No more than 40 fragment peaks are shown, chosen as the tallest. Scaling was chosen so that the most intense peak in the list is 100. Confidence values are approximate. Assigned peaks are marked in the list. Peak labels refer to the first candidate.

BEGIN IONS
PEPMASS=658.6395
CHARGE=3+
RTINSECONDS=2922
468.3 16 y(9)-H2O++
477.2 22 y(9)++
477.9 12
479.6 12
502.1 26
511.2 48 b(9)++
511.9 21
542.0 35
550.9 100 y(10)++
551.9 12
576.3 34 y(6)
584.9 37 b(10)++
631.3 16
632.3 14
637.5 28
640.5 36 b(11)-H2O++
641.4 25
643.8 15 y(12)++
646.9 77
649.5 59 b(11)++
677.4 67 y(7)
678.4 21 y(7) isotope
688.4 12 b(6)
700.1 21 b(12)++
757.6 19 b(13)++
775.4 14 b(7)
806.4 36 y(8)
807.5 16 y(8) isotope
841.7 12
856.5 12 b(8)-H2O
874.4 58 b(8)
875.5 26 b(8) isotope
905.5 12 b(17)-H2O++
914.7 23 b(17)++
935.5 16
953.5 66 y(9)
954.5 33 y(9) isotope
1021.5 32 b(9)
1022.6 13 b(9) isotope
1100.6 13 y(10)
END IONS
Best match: DSEKLDSVM[+15.9949]FETDSVGAK - 99%
PTMs: oxidation on M9; Chemical formula: C82H132N20O34S; Mass error: +1.6 ppm; Explained intensity: 74%; Observed mass: 1972.897 Da; Order not fixed by the main ion series: D1-D6, S14-A17

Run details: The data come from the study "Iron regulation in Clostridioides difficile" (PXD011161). The biological material was derived from Clostridioides difficile 050-P50-2011. Experimental condition: material: cells (cytoplasmic proteome); genotype: wild type; treatment: high iron; dose: 15 µM iron; time: exponential growth phase; medium: Clostridium difficile minimal medium (CDMM). Cleaved with trypsin. Instrument: LTQ Orbitrap Elite; fragmentation: CID. Expect fragment mass errors of up to 0.5 m/z.